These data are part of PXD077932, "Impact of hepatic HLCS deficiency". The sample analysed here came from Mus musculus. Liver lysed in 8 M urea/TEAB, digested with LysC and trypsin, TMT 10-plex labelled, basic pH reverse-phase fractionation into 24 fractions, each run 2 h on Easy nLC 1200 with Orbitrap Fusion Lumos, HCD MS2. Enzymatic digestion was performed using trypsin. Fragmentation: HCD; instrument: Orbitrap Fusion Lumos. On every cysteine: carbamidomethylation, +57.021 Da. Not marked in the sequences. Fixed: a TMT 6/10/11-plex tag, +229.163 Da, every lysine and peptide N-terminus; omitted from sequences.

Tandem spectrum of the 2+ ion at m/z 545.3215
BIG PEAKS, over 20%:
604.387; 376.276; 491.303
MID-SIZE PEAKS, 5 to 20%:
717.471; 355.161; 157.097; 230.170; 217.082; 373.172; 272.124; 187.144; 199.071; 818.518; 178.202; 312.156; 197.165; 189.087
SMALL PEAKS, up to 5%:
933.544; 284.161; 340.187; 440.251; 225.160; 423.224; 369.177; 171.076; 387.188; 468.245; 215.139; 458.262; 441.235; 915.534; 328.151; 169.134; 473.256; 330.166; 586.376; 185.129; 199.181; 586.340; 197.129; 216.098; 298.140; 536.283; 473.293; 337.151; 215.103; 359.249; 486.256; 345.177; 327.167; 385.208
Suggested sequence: no peptide assigned